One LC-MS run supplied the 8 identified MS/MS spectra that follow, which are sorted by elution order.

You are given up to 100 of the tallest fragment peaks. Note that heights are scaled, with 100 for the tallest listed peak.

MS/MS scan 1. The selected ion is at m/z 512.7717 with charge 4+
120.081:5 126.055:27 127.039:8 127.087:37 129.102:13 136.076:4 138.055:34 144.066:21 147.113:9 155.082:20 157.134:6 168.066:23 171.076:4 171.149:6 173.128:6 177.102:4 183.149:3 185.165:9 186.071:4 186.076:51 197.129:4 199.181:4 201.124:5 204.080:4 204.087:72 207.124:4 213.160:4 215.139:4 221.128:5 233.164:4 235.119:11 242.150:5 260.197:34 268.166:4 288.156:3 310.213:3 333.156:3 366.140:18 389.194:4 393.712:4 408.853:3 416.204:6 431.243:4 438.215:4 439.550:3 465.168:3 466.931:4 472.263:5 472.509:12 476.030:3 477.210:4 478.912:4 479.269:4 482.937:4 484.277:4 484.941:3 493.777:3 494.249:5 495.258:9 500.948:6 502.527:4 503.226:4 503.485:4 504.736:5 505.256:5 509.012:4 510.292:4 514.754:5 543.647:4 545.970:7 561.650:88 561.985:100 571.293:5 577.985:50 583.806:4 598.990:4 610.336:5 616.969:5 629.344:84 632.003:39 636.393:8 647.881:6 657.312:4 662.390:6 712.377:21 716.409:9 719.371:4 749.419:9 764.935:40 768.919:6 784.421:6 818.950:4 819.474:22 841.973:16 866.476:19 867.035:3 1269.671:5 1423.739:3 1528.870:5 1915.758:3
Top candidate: GPPHLQIRPPS(O-HexNAc1Hex1)QDLK
Est. probability: 90%
Calculated mass: 2047.0586 Da
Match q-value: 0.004
Source protein: Endoplasmic reticulum mannosyl-oligosaccharide 1,2-alpha-mannosidase (MAN1B1, Q9UKM7)
Ion assignments:
| m/z | ion |
|---|---|
| 147.11 | y1 |
| 260.20 | y2 |
| 784.42 | y7 |
| 647.88 | y11(2+) |
| 716.41 | y12(2+) |
| 1528.87 | y13 |
| 764.94 | y13(2+) |
| 510.29 | y13(3+) |
| 155.08 | b2 |
| 389.19 | b4 |
| 1423.74 | b13 |
| 712.38 | b13(2+) |
| 768.92 | b14(2+) |
| 129.10 | y1-H2O |
| 127.09 | a2 |
| 138.06 | HexNAc fragment |
| 144.07 | HexNAc fragment |
| 168.07 | HexNAc-2H2O |
| 186.08 | HexNAc-H2O |
| 204.09 | HexNAc |
| 366.14 | HexHexNAc |
| 472.26 | Y1(4+) |
| 561.65 | Y0(3+) |
| 629.34 | Y1(3+) |
| 841.97 | Y0(2+) |
| 207.12 | int(PH-CO) |
| 235.12 | int(PH) |
| 242.15 | int(LQ) |
| 561.99 | Y0(3+) isotope |

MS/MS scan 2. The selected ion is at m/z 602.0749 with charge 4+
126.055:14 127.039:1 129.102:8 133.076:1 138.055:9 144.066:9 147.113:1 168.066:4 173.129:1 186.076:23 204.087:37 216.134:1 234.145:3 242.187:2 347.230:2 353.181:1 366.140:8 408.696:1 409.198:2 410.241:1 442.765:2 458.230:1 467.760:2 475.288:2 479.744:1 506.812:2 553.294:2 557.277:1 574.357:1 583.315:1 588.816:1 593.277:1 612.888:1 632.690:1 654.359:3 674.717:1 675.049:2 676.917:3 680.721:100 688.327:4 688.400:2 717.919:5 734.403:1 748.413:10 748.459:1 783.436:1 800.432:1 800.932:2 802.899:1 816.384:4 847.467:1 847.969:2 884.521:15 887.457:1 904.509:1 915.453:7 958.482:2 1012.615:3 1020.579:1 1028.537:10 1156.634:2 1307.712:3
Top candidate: VERSTDQVIKPVNVGALSK + O-linked sugar of composition HexNAc1Hex1 (+365.132 Da) (site open)
Est. probability: 90%
Ion assignments:
| m/z | ion |
|---|---|
| 147.11 | y1 |
| 234.15 | y2 |
| 347.23 | y3 |
| 475.29 | y5 |
| 574.36 | y6 |
| 688.40 | y7 |
| 884.52 | y9 |
| 442.77 | y9(2+) |
| 1012.62 | y10 |
| 506.81 | y10(2+) |
| 612.89 | y12(2+) |
| 676.92 | y13(2+) |
| 688.33 | b6 |
| 816.38 | b7 |
| 408.70 | b7(2+) |
| 915.45 | b8 |
| 458.23 | b8(2+) |
| 1028.54 | b9 |
| 1156.63 | b10 |
| 783.44 | b14(2+) |
| 847.47 | b16(2+) |
| 129.10 | y1-H2O |
| 216.13 | y2-H2O |
| 887.46 | a8 |
| 138.06 | HexNAc fragment |
| 144.07 | HexNAc fragment |
| 168.07 | HexNAc-2H2O |
| 186.08 | HexNAc-H2O |
| 204.09 | HexNAc |
| 366.14 | HexHexNAc |
| 680.72 | Y0(3+) |
| 748.41 | Y1(3+) |
| 1020.58 | Y0(2+) |
| 242.19 | int(IK) |
| 410.24 | int(PVNV) |
| 847.97 | b16(2+) isotope |

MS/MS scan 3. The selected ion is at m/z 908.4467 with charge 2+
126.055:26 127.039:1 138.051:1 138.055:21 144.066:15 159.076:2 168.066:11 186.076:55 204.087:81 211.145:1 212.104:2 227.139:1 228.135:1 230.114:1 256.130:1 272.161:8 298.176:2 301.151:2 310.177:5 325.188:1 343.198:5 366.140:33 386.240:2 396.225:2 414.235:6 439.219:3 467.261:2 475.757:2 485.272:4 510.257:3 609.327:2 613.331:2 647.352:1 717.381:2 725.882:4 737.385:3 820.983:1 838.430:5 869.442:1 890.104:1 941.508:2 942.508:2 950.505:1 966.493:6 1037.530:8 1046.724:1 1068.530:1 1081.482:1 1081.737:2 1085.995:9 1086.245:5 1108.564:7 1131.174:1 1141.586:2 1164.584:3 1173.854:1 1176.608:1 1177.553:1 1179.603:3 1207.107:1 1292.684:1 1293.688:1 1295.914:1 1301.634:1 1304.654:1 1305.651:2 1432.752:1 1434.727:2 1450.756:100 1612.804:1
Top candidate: SALAAAQTQVAEYK, carrying O-linked sugar of composition HexNAc1Hex1 (+365.132 Da) at an undetermined site
Est. probability: 90%
Ion assignments:
| m/z | ion |
|---|---|
| 310.18 | y2 |
| 439.22 | y3 |
| 510.26 | y4 |
| 609.33 | y5 |
| 737.39 | y6 |
| 838.43 | y7 |
| 966.49 | y8 |
| 1037.53 | y9 |
| 1108.56 | y10 |
| 1179.60 | y11 |
| 1292.68 | y12 |
| 159.08 | b2 |
| 272.16 | b3 |
| 343.20 | b4 |
| 414.24 | b5 |
| 485.27 | b6 |
| 613.33 | b7 |
| 941.51 | b10 |
| 1141.59 | b12 |
| 1304.65 | b13 |
| 325.19 | b4-H2O |
| 396.23 | b5-H2O |
| 467.26 | b6-H2O |
| 386.24 | a5 |
| 138.06 | HexNAc fragment |
| 144.07 | HexNAc fragment |
| 168.07 | HexNAc-2H2O |
| 186.08 | HexNAc-H2O |
| 204.09 | HexNAc |
| 366.14 | HexHexNAc |
| 725.88 | Y0(2+) |
| 1450.76 | Y0 |
| 212.10 | int(QT-H2O) |
| 228.14 | int(QV) |
| 230.11 | int(QT) |
| 301.15 | int(AQT) |
| 942.51 | b10 isotope |
| 1293.69 | y12 isotope |
| 1305.65 | b13 isotope |

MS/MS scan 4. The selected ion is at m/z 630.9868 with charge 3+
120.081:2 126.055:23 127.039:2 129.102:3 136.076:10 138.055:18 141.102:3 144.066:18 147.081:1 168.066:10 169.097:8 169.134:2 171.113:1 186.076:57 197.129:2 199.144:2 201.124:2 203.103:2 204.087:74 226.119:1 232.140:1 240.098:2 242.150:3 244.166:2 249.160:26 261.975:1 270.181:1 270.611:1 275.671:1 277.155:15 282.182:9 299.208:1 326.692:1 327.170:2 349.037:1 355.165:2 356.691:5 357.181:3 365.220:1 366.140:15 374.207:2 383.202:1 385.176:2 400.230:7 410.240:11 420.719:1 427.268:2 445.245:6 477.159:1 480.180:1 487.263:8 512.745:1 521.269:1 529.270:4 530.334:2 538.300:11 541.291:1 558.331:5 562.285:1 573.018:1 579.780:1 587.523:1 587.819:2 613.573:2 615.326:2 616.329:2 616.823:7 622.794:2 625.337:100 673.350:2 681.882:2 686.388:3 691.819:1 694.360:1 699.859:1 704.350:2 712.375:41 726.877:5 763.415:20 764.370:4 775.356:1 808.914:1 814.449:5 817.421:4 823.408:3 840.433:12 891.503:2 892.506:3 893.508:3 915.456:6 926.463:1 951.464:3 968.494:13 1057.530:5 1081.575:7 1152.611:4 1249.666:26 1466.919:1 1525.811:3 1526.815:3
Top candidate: YLPALQQPQS(O-HexNAc1Hex1)PARG
Est. probability: 90%
Calculated mass: 1889.9371 Da
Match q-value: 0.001
Source protein: Xylosyl- and glucuronyltransferase LARGE2 (LARGE2, Q8N3Y3)
Ion assignments:
| m/z | ion |
|---|---|
| 232.14 | y2 |
| 400.23 | y4 |
| 487.26 | y5 |
| 615.33 | y6 |
| 712.38 | y7 |
| 356.69 | y7(2+) |
| 840.43 | y8 |
| 420.72 | y8(2+) |
| 968.49 | y9 |
| 1081.58 | y10 |
| 541.29 | y10(2+) |
| 1152.61 | y11 |
| 1249.67 | y12 |
| 625.34 | y12(2+) |
| 681.88 | y13(2+) |
| 277.16 | b2 |
| 374.21 | b3 |
| 445.25 | b4 |
| 558.33 | b5 |
| 686.39 | b6 |
| 814.45 | b7 |
| 383.20 | y4-NH3 |
| 694.36 | y7-H2O |
| 823.41 | y8-NH3 |
| 951.46 | y9-NH3 |
| 616.33 | y12-H2O(2+) |
| 616.82 | y12-NH3(2+) |
| 249.16 | a2 |
| 530.33 | a5 |
| 138.06 | HexNAc fragment |
| 144.07 | HexNAc fragment |
| 168.07 | HexNAc-2H2O |
| 186.08 | HexNAc-H2O |
| 204.09 | HexNAc |
| 366.14 | HexHexNAc |
| 763.42 | Y0(2+) |
| 1525.81 | Y0 |
| 141.10 | int(PA-CO) |
| 169.10 | int(PA) |
| 226.12 | int(QP) |
| 242.15 | int(LQ) |
| 282.18 | int(LPA) |
| 410.24 | int(PALQ) |
| 538.30 | int(PALQQ) |
| 136.08 | immonium Y |
| 1526.82 | Y0 isotope |

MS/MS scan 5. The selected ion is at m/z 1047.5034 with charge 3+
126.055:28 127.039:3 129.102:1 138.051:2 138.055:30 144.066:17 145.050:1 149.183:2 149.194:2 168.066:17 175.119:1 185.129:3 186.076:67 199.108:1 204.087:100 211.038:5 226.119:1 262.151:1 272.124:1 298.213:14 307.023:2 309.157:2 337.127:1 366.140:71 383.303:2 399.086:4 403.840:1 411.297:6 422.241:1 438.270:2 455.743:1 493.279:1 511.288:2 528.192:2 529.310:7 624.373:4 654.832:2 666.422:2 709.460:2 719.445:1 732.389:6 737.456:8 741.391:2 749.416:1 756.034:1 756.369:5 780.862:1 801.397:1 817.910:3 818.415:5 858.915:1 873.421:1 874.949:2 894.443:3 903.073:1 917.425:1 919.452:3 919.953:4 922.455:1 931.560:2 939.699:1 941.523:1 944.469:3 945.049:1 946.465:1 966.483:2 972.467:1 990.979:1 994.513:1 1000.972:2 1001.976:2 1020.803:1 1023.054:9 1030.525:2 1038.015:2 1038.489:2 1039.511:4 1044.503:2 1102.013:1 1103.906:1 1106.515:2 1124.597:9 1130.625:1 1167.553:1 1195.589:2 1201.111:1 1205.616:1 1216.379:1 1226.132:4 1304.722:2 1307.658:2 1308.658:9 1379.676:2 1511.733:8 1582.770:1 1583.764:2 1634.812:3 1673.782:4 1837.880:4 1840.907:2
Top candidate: LAILPASAPPATSNPDPAVSR plus O-linked sugar of composition HexNAc3Hex3 (+1095.397 Da), site not determined
Est. probability: 90%
Ion assignments:
| m/z | ion |
|---|---|
| 175.12 | y1 |
| 262.15 | y2 |
| 529.31 | y5 |
| 741.39 | y7 |
| 1308.66 | y13 |
| 654.83 | y13(2+) |
| 1634.81 | y17 |
| 817.91 | y17(2+) |
| 185.13 | b2 |
| 298.21 | b3 |
| 411.30 | b4 |
| 666.42 | b7 |
| 737.46 | b8 |
| 931.56 | b10 |
| 1304.72 | b14 |
| 719.45 | b8-H2O |
| 383.30 | a4 |
| 709.46 | a8 |
| 138.06 | HexNAc fragment |
| 144.07 | HexNAc fragment |
| 168.07 | HexNAc-2H2O |
| 186.08 | HexNAc-H2O |
| 204.09 | HexNAc |
| 366.14 | HexHexNAc |
| 528.19 | Hex2HexNAc |
| 1023.05 | Y0(2+) |
| 1124.60 | Y1(2+) |
| 818.42 | y17(2+) isotope |

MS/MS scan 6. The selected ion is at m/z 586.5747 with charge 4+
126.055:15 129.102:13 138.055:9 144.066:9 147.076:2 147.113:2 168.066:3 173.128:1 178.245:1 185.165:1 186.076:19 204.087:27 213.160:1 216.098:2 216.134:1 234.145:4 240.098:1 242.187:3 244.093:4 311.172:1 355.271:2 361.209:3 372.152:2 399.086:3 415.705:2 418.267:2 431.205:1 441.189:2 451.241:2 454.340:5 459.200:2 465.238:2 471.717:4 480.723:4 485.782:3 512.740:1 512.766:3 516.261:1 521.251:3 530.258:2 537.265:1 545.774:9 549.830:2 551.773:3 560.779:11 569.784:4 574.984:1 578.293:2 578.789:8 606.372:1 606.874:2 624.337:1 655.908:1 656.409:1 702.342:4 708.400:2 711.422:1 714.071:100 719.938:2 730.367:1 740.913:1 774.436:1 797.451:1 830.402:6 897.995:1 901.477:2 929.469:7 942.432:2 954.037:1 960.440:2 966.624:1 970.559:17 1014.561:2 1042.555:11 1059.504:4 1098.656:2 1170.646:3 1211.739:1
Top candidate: IERSTDQVIKPVNLEALSK and O-linked sugar of composition HexNAc1 (+203.079 Da), position not fixed by the fragments
Est. probability: 90%
Ion assignments:
| m/z | ion |
|---|---|
| 147.11 | y1 |
| 234.15 | y2 |
| 418.27 | y4 |
| 774.44 | y7 |
| 970.56 | y9 |
| 485.78 | y9(2+) |
| 1098.66 | y10 |
| 549.83 | y10(2+) |
| 1211.74 | y11 |
| 606.37 | y11(2+) |
| 655.91 | y12(2+) |
| 719.94 | y13(2+) |
| 702.34 | b6 |
| 830.40 | b7 |
| 415.71 | b7(2+) |
| 929.47 | b8 |
| 465.24 | b8(2+) |
| 1042.56 | b9 |
| 1170.65 | b10 |
| 740.91 | b13(2+) |
| 797.45 | b14(2+) |
| 574.98 | b15(3+) |
| 954.04 | b17(2+) |
| 129.10 | y1-H2O |
| 216.13 | y2-H2O |
| 711.42 | y13-NH3(2+) |
| 901.48 | a8 |
| 1014.56 | a9 |
| 138.06 | HexNAc fragment |
| 144.07 | HexNAc fragment |
| 168.07 | HexNAc-2H2O |
| 186.08 | HexNAc-H2O |
| 204.09 | HexNAc |
| 714.07 | Y0(3+) |
| 185.17 | int(VI-CO) |
| 213.16 | int(VI) |
| 216.10 | int(DQ-CO) |
| 242.19 | int(IK) |
| 244.09 | int(DQ) |
| 311.17 | int(PVN) |
| 624.34 | int(PVNLEA) |
| 656.41 | y12(2+) isotope |

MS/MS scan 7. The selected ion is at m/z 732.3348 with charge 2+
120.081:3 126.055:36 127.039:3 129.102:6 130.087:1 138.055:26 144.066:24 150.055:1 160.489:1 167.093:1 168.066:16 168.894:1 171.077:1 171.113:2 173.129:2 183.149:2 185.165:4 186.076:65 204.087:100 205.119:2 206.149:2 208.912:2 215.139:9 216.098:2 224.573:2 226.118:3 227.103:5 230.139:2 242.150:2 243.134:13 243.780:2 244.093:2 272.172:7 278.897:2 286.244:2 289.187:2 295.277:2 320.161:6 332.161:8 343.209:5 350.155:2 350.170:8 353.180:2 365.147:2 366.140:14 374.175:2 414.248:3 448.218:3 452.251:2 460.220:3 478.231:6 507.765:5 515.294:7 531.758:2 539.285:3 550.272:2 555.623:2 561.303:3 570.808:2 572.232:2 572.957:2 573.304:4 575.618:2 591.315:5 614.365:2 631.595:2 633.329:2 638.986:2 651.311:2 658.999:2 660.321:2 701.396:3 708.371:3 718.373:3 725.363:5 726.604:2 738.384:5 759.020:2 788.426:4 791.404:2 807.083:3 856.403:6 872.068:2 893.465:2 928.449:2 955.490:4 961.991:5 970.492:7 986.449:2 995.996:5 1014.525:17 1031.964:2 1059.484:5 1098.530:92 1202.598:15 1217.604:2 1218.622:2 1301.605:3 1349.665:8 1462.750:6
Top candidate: IEMWS(O-HexNAc1Hex1)YAAK
Est. probability: 90%
Calculated mass: 1462.6538 Da
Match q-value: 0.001
Source protein: Golgi apparatus protein 1 (GLG1, Q92896)
Ion assignments:
| m/z | ion |
|---|---|
| 289.19 | y3 |
| 452.25 | y4 |
| 539.29 | y5 |
| 725.36 | y6 |
| 856.40 | y7 |
| 243.13 | b2 |
| 374.18 | b3 |
| 129.10 | y1-H2O |
| 130.09 | y1-NH3 |
| 215.14 | a2 |
| 138.06 | HexNAc fragment |
| 144.07 | HexNAc fragment |
| 168.07 | HexNAc-2H2O |
| 186.08 | HexNAc-H2O |
| 204.09 | HexNAc |
| 366.14 | HexHexNAc |
| 651.31 | Y1(2+) |
| 1098.53 | Y0 |
| 1301.61 | Y1 |

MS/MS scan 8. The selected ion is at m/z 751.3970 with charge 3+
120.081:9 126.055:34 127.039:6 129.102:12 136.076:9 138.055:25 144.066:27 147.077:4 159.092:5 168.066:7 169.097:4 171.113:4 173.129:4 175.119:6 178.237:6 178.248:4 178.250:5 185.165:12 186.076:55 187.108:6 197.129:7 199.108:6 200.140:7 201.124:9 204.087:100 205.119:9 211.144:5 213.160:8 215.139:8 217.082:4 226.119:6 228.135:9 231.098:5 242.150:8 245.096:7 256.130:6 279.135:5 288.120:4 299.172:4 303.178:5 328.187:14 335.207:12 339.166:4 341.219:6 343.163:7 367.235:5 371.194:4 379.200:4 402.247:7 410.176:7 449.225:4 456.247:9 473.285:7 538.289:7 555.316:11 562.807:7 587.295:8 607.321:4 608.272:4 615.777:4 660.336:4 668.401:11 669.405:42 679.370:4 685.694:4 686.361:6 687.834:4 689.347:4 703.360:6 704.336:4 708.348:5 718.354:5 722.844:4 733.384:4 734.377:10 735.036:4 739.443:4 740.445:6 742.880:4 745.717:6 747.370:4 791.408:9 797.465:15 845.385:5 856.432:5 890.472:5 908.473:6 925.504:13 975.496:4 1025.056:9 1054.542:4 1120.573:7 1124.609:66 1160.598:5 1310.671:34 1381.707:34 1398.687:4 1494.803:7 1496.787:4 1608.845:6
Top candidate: LVDLNLAGEPT(O-HexNAc1)EGAPVAVQR
Est. probability: 90%
Calculated mass: 2251.1696 Da
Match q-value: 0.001
Source protein: Frizzled-3 (FZD3, Q9NPG1)
Ion assignments:
| m/z | ion |
|---|---|
| 175.12 | y1 |
| 303.18 | y2 |
| 402.25 | y3 |
| 473.29 | y4 |
| 669.41 | y6 |
| 335.21 | y6(2+) |
| 740.45 | y7 |
| 797.47 | y8 |
| 1124.61 | y11 |
| 562.81 | y11(2+) |
| 1310.67 | y13 |
| 1381.71 | y14 |
| 1494.80 | y15 |
| 1608.85 | y16 |
| 213.16 | b2 |
| 328.19 | b3 |
| 555.32 | b5 |
| 668.40 | b6 |
| 739.44 | b7 |
| 925.50 | b9 |
| 538.29 | b5-NH3 |
| 908.47 | b9-NH3 |
| 185.17 | a2 |
| 138.06 | HexNAc fragment |
| 144.07 | HexNAc fragment |
| 168.07 | HexNAc-2H2O |
| 186.08 | HexNAc-H2O |
| 204.09 | HexNAc |
| 1025.06 | Y0(2+) |
| 169.10 | int(AP) |
| 171.11 | int(VA) |
| 197.13 | int(PV) |
| 199.11 | int(PT) |
| 200.14 | int(LN-CO) |
| 226.12 | int(GAP) |
| 228.14 | int(LN) |
| 231.10 | int(TE) |
| 242.15 | int(LAG) |
| 288.12 | int(TEG) |
| 299.17 | int(NLA) |
| 341.22 | int(LNL) |
| 343.16 | int(DLN) |
| 367.24 | int(PVAV) |
| 371.19 | int(LAGE) |
| 456.25 | int(DLNL) |

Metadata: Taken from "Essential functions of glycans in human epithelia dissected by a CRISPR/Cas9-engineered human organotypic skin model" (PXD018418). The sample was prepared from Homo sapiens. Human N/TERT-1 keratinocytes, used to build CRISPR/Cas9-engineered organotypic skin tissues, were profiled for O-GalNAc glycoproteome. Digests were desialylated, enriched by Jacalin lectin weak affinity chromatography and fractionated at high pH before ETD/HCD analysis. Sample conditions: run type: fraction series; strain: N/TERT-1 keratinocytes; material: cells; medium: Keratinocyte Serum-free Medium; extract: Jacalin LWAC O-GalNAc glycopeptide enrichment after neuraminidase; fraction: high pH fraction 3. For digestion, trypsin was used. Acquisition was done on Orbitrap Fusion Lumos.